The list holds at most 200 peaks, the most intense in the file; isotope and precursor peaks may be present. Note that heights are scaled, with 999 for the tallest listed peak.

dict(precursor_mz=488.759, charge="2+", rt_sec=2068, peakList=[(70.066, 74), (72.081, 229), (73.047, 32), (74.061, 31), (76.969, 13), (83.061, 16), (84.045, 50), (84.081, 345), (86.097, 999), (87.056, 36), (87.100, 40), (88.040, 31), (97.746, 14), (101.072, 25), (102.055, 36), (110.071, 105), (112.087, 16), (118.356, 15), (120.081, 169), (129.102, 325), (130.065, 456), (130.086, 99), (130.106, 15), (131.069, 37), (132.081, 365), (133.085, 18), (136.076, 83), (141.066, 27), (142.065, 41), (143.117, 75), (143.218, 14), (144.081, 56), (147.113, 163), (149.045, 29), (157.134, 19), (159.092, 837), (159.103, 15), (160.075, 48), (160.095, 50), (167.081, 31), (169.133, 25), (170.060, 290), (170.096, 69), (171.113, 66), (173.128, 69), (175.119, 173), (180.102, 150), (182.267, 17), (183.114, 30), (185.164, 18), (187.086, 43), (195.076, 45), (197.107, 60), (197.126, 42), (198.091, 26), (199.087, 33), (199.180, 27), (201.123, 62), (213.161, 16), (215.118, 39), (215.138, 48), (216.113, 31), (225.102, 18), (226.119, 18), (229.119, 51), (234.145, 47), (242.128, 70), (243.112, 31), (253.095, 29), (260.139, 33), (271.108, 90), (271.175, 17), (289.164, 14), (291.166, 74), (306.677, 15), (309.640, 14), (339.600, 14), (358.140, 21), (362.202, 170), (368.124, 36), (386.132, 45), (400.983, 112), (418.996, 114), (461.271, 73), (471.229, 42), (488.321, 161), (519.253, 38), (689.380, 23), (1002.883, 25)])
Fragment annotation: imm(V) = 72.081 | imm(T) = 74.061 | imm(K-NH3) = 84.081 | imm(L/I) = 86.097 | imm(L/I) 13C = 87.100 | imm(D) = 88.040 | y1-H2O = 129.102 | y1-NH3 = 130.086 | y1-H2O 13C = 130.106 | y1 = 147.113 | imm(W) = 159.092 | imm(W) 13C = 160.095 | y2 = 234.145 | a2 = 260.139 | y3 = 291.166 | y4 = 362.202 | y5 = 461.271 | y7 = 689.380
Candidates, best first:
- WTDIVAGSK, secure
Mods: none
Formula: C44H69N11O14
Share of listed intensity explained: 46%
Bond coverage: 6 of 8
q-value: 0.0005
Species: Priestia megaterium
Order taken from the database: W1-T2, D3-I4

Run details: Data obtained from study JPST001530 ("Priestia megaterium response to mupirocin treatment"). In terms of species, the sample is from Priestia megaterium NBRC 15308 = ATCC 14581. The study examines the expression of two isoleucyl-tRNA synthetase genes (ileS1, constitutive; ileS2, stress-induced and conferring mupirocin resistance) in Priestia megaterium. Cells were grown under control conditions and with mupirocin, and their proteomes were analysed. Sample details: strain: NBRC 15308 (ATCC 14581). Peptides were produced with trypsin as the protease. Instrument = Q Exactive.